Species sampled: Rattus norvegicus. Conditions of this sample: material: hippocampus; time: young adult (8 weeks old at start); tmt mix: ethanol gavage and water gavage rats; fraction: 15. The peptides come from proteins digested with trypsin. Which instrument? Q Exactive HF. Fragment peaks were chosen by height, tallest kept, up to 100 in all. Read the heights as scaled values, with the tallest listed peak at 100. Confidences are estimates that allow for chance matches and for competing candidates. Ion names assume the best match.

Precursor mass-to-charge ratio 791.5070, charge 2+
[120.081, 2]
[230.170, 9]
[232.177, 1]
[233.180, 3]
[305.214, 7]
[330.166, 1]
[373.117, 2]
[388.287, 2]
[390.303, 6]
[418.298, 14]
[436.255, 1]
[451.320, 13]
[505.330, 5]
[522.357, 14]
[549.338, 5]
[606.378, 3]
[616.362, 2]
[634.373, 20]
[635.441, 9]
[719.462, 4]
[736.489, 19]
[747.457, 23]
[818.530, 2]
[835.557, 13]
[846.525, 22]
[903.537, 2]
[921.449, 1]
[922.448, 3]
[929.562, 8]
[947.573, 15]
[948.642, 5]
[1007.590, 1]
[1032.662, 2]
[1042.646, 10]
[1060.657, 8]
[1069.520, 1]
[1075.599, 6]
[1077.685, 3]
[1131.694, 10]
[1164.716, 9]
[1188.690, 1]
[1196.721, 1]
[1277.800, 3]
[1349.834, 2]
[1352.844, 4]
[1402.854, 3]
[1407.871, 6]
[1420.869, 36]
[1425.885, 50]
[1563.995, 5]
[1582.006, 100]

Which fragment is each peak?
y1 = 451.320 | y2 = 522.357 | y3 = 635.441 | y4 = 736.489 | y5 = 835.557 | y6 = 948.642 | y7 = 1077.685 | y8 = 1164.716 | b1 = 418.298 | b2 = 505.330 | b3 = 634.373 | b4 = 747.457 | b5 = 846.525 | b6 = 947.573 | b7 = 1060.657 | b8 = 1131.694 | y4-NH3 = 719.462 | y5-NH3 = 818.530 | b3-H2O = 616.362 | b6-H2O = 929.562 | b7-H2O = 1042.646 | a1 = 390.303 | a3 = 606.378 | a7 = 1032.662 | p = 1582.006 | internal-SEI = 330.166 | intact tag = 305.214

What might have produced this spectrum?
[+304.2071]-LSEIVTLAK[+304.2071]
Est. probability: 99%

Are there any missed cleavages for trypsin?
No.

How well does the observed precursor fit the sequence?
The error is -0.2 ppm, given a calculated m/z of 791.5072.

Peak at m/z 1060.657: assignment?
What appears at m/z 1060.657 is b7, namely the first 7 residues (LSEIVTL), charge 1+.